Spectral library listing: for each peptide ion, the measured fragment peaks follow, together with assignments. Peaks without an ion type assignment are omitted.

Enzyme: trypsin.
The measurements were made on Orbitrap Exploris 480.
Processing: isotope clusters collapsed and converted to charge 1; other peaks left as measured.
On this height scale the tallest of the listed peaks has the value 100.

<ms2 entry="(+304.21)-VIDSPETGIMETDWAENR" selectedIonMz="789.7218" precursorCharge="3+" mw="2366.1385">
<x>175.119 199.107 227.102 272.135 289.161 404.283 489.241 517.365 632.393 675.320 701.413 719.425 891.395 1020.437 1085.579 1103.586 1151.475</x>
<I>18 6 16 7 10 26 14 10 33 64 24 100 20 39 21 30 58</I>
<ann>"y1" "internal-PE-28" "internal-PE" "y2-17" "y2" "b1" "y4" "b2" "b3" "y5" "b4-18" "b4" "y7" "y8" "b8-18" "b8" "y9"</ann>
</ms2>
Reliability: very strong

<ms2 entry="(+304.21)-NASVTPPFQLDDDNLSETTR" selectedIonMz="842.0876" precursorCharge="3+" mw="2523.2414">
<x>120.080 171.112 175.119 199.107 217.133 245.129 305.213 342.180 373.185 377.213 419.255 470.239 490.293 559.315 577.325 593.289 658.382 676.393 759.428 777.440 820.411 865.895 935.440 936.444 1050.465 1165.493 1278.575 1406.645 1650.756</x>
<I>14 4 13 5 16 6 4 13 10 5 14 24 16 17 54 12 13 47 27 100 27 9 11 13 23 48 35 10 18</I>
<ann>"imm F" "internal-TP-28" "y1" "internal-TP" "internal-PF-28" "internal-PF" "tag ion" "internal-PPF" "internal-PFQ" "y3" "b1" "internal-PPFQ" "b2" "b3-18" "b3" "y5" "b4-18" "b4" "b5-18" "b5" "y7" "y15-17^2+" "y8" "y8 iso1" "y9" "y10" "y11" "y12" "y14"</ann>
</ms2>
Reliability: very strong

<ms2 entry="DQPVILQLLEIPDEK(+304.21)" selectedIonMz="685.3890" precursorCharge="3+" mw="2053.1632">
<x>169.133 185.091 197.128 199.180 213.086 214.154 215.138 216.097 226.081 227.065 227.175 242.149 243.133 244.092 305.213 310.211 338.206 341.144 342.128 355.233 356.217 412.217 423.295 440.212 451.318 468.316 484.275 525.302 551.353 553.299 562.350 580.360 648.362 664.437 666.381 677.376 695.385 774.428 777.411 792.438 890.498 905.522 907.529 1020.601 1034.565 1147.646</x>
<I>8 6 12 3 10 1 2 2 3 6 4 6 6 17 3 15 1 3 3 9 3 2 7 8 15 4 3 1 13 8 4 23 1 13 7 2 28 5 1 100 1 5 6 2 2 2</I>
<ann>"internal-PV-28" "internal-PD-28" "internal-PV" "internal-IL-28" "internal-PD" "internal-LQ-28" "internal-LE-28" "a2" "b2-18" "b2-17" "internal-IL" "internal-LQ" "internal-LE" "b2" "tag ion" "internal-PVI" "internal-LLE-18" "b3" "internal-PDE" "internal-ILQ" "internal-LLE" "a4" "internal-PVIL" "b4" "y1" "internal-ILQL" "internal-QLLE" "a5" "internal-PVILQ" "b5" "y2-18" "y2" "b6-18" "internal-PVILQL" "b6" "y3-18" "y3" "y4-18" "b7-17" "y4" "b8-17" "y5" "b8" "b9" "y6" "y7"</ann>
</ms2>
Reliability: strong